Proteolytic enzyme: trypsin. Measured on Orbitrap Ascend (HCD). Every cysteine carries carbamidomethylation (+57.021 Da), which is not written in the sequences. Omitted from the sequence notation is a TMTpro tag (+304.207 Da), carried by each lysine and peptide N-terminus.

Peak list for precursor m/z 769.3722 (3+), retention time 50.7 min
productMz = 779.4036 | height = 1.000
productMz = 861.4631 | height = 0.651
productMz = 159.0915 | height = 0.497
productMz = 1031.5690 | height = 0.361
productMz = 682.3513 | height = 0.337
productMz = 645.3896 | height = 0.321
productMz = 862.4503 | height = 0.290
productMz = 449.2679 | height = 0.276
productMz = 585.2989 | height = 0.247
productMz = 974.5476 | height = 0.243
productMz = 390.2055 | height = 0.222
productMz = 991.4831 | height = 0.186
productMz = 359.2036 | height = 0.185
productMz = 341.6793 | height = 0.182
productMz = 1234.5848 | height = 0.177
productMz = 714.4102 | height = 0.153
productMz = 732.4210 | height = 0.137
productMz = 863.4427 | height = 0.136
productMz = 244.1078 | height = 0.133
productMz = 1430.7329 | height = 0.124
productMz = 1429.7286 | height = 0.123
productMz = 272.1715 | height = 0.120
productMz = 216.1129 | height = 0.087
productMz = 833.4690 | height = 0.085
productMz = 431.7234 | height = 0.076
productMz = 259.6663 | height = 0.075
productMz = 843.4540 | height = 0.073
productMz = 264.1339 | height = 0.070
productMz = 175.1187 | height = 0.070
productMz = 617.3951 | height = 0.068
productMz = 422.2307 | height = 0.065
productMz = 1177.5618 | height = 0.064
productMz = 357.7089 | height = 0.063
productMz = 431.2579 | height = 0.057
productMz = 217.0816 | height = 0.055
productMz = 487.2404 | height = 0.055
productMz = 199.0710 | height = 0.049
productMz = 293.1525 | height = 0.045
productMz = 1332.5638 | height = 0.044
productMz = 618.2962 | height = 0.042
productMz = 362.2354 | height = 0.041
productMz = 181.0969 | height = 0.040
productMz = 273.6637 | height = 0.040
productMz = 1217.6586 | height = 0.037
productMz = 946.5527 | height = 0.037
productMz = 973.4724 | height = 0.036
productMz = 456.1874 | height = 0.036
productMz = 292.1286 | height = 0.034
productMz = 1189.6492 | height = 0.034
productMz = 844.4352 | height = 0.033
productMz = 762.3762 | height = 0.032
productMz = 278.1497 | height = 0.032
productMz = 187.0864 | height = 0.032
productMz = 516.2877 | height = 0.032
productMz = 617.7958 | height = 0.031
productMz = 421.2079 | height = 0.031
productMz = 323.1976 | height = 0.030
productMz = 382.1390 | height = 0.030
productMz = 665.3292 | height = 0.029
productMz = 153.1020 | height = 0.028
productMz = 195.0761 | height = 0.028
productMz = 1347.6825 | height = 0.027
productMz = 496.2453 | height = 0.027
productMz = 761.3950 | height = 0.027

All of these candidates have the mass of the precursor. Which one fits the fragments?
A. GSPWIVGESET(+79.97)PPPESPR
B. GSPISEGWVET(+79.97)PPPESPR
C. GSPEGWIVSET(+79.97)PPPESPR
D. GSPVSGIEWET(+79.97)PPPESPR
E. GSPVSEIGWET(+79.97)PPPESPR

E (GSPVSEIGWET(+79.97)PPPESPR).

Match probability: 0.99
Ion assignments:
779.4036 y7
861.4631 b6
159.0915 W immonium
1031.5690 b8
682.3513 y6
645.3896 b4
449.2679 b2
585.2989 y5
974.5476 b7
390.2055 y7^2
991.4831 y9-98
359.2036 y3
341.6793 y6^2
1234.5848 y11-98
714.4102 b5-18
732.4210 b5
244.1078 internal GW
1430.7329 b11-98+i
1429.7286 b11-98
272.1715 y2
216.1129 internal GW-28
833.4690 a6
431.7234 y8-98^2
843.4540 b6-18
175.1187 y1
617.3951 a4
1177.5618 y10-98
431.2579 b2-18
217.0816 internal SE
199.0710 internal SE-18
293.1525 y5^2
1332.5638 y11
618.2962 y11-98^2+i
362.2354 b1
1217.6586 b9
946.5527 a7
1189.6492 a9
762.3762 y7-17
617.7958 y11-98^2
421.2079 internal PPPE
665.3292 y6-17
496.2453 y9-98^2
761.3950 y7-18